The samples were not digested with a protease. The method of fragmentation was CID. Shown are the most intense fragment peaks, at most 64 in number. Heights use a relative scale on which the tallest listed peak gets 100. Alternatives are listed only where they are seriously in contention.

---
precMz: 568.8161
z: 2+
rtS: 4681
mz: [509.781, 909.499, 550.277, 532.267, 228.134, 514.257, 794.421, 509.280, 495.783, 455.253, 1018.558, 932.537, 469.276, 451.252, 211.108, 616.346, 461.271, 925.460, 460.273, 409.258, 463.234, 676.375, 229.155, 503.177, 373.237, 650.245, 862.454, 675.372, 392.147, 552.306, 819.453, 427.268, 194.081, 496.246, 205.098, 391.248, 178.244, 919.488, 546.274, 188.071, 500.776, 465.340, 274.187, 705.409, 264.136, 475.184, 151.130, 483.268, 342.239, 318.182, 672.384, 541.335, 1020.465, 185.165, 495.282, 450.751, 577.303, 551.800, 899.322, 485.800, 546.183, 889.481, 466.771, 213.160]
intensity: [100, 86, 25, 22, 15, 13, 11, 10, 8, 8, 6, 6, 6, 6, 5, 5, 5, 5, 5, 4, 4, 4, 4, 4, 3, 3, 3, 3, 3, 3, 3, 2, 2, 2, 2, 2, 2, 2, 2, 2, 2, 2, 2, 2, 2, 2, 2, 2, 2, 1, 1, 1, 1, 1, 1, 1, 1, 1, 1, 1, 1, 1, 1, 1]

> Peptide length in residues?
Number of residues: 9.

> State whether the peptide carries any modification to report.
No.

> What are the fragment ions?
y_7: 909.499
b_2: 228.134
y_7++: 455.253
b_8: 932.537
b_2-NH3: 211.108
b_7: 819.453
y_1: 205.098
internal PPHLFL: 705.409
y_2: 318.182
b_6: 672.384
b_8++: 466.771

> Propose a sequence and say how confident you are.
1) VQPPHLFLW (confidence 0.99)

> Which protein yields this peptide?
KICSTOR subunit 2 (KICS2, Q96MD2), residues 249 to 257.

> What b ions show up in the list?
b2, b6, b7 and b8.

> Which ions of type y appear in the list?
y1, y2 and y7.